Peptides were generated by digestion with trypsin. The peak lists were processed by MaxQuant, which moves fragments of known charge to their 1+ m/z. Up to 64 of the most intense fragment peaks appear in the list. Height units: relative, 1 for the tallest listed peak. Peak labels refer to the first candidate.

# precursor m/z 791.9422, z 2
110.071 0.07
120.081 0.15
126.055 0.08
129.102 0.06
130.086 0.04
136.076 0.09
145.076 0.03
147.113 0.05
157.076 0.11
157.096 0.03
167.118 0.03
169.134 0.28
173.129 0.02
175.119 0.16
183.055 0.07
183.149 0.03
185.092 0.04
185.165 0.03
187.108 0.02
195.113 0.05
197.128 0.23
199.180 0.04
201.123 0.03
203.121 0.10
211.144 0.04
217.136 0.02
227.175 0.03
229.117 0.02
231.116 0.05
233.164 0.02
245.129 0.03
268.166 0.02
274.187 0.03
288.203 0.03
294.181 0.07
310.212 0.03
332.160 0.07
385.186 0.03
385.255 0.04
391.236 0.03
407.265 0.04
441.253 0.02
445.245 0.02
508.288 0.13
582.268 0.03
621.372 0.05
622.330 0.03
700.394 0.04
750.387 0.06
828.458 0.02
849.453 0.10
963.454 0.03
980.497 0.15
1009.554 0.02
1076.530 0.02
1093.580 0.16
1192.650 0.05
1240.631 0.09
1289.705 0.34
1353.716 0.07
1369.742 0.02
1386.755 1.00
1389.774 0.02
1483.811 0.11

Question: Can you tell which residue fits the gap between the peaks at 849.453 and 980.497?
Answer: gap=131.044; residue=methionine (M); residue mass=131.040

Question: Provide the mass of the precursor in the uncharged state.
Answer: (m/z − 1.00728) × 2 = 1581.870 Da.

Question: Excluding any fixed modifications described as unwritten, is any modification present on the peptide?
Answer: No, none.

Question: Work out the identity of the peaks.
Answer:
175.12	y1
508.29	y4
622.33	y5
750.39	y6
849.45	y7
980.50	y8
1093.58	y9
1192.65	y10
1289.71	y11
1386.76	y12
1483.81	y13
197.13	b2
294.18	b3
391.24	b4
169.13	a2
167.12	int PP-CO
187.11	int VS
195.11	int PP
203.12	int MV-CO
231.12	int MV
310.21	int PVI
407.27	int PPVI
441.25	int PVIM
120.08	Imm-F

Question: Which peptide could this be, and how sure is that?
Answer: VPPPVIMVQNVSFR (99%)

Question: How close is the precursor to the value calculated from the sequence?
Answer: m/z calculated: 791.9423. Resulting error: -0.2 ppm.

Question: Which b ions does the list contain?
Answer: b2, b3 and b4.